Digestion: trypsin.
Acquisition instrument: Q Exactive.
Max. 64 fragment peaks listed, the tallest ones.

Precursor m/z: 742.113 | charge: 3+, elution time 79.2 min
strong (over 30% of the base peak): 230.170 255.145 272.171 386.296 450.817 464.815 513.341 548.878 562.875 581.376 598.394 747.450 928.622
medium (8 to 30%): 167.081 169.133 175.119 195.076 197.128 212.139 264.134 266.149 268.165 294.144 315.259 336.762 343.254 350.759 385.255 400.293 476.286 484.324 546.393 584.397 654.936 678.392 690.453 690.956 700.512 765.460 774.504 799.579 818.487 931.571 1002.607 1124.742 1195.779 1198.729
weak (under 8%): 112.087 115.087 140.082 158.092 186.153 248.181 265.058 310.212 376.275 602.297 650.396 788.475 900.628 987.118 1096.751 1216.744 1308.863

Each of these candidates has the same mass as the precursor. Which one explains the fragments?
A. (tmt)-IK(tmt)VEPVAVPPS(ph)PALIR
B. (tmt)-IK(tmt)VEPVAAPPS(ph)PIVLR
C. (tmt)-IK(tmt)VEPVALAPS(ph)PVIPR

Candidate C.

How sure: 0.99
Fragment matches: 112.09 -> R-NH3 immonium, 158.09 -> y_1-NH3, 169.13 -> int. PV-CO, 175.12 -> y_1, 197.13 -> int. PV, 230.17 -> whole tag, 255.15 -> y_2-NH3, 265.06 -> int. PS(ph), 268.17 -> int. PVA, 272.17 -> y_2, 310.21 -> int. PVI, 315.26 -> a_1, 343.25 -> b_1, 350.76 -> b_2++, 385.26 -> y_3, 400.29 -> b_3++, 464.82 -> b_4++, 484.32 -> y_4, 513.34 -> b_5++, 562.88 -> b_6++, 581.38 -> y_5, 598.39 -> b_7++, 650.40 -> y_6-H3PO4, 654.94 -> b_8++, 690.45 -> b_9++, 690.96 -> b_9++ 13C, 700.51 -> b_2, 747.45 -> y_7-H3PO4, 799.58 -> b_3, 818.49 -> y_8-H3PO4, 900.63 -> a_4, 928.62 -> b_4, 931.57 -> y_9-H3PO4, 1002.61 -> y_10-H3PO4, 1096.75 -> a_6, 1124.74 -> b_6, 1195.78 -> b_7, 1198.73 -> y_12-H3PO4, 1308.86 -> b_8